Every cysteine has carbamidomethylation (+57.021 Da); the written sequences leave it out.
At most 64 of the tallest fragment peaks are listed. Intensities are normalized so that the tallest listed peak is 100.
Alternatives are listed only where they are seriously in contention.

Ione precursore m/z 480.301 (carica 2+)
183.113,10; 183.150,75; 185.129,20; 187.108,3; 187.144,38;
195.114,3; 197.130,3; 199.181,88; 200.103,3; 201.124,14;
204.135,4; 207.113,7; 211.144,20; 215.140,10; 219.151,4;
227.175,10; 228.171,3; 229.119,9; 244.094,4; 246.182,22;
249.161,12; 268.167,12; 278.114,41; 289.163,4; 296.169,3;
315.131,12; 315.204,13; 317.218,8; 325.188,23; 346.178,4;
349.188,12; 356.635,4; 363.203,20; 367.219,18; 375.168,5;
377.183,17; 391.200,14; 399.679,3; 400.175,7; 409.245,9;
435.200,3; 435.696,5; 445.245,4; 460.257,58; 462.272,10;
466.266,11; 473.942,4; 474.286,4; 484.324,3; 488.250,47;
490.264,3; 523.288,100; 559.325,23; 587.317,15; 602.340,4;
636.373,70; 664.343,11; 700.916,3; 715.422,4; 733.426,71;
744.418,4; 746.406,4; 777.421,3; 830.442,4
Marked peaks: {"199.18": "a2", "227.18": "b2", "228.17": "y2-H2O", "246.18": "y2", "268.17": "int. PLG", "278.11": "int. GGY", "325.19": "int. PLGG", "367.22": "y7^2+", "377.18": "int. GGYV", "391.20": "int. LGGY", "409.25": "y3", "466.27": "y4", "488.25": "int. PLGGY", "523.29": "y5", "587.32": "int. PLGGYV", "636.37": "y6", "733.43": "y7"}
Best match: LIPLGGYVK, 99%
Elemental formula: C47H78N10O11
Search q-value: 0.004
Stretches of unproven order: V8-K9

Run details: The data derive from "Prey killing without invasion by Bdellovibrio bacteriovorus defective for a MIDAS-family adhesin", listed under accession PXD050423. Urea denaturation, TCEP reduction, chloroacetamide alkylation, LysC and trypsin digestion, C18 stage-tip desalting; nanoLC (C18, 120 min gradient) on Q Exactive, DDA, HCD. Recorded for this sample: organism: Escherichia coli prey with Bdellovibrio bacteriovorus predator; strain: B. bacteriovorus HD100 Δbd0875 on E. coli S17-1; material: empty bdelloplasts enriched by Percoll gradient; genotype: predator deletion of bd0875 (MIDAS adhesin). The proteins underwent trypsin digestion. How were the spectra acquired? On Q Exactive, using HCD.